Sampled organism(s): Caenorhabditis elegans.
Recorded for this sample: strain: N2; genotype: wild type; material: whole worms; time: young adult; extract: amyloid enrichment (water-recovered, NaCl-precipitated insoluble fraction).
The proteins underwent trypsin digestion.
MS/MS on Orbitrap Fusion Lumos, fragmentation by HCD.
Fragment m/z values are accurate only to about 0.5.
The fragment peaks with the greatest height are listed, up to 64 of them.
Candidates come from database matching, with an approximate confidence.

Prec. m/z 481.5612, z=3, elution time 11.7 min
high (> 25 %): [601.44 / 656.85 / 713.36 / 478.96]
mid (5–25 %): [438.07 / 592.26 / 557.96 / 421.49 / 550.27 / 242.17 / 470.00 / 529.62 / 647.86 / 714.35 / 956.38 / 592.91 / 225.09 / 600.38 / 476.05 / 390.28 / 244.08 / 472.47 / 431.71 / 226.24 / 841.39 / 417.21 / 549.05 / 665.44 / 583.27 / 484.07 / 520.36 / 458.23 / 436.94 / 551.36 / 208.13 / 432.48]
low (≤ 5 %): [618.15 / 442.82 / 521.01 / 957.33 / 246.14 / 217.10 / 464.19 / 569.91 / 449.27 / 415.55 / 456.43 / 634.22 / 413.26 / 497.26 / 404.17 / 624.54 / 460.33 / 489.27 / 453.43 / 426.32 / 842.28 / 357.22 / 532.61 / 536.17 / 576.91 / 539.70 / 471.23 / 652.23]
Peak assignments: 225.09 = b2-NH3, 242.17 = b2, 390.28 = y3, 421.49 = y6++, 478.96 = y7++, 529.62 = y8++, 550.27 = y4, 551.36 = y4 isotope, 557.96 = y9++, 592.26 = y10-H2O++, 601.44 = y10++, 665.44 = y11++, 713.36 = y5, 714.35 = y5 isotope, 841.39 = y6, 842.28 = y6 isotope, 956.38 = y7, 957.33 = y7 isotope
Sequence: LQSGTN(+0.98)KYC(+57.02)SQR (0.90)
Modified residues: deamidation on N6 and carbamidomethylation on C9 | Error: -0.1 ppm | Share of listed intensity explained: 53% | Backbone bonds with an ion: 9 of 11 | Protein's organism: Caenorhabditis elegans | Residues the ladder does not order: S10-R12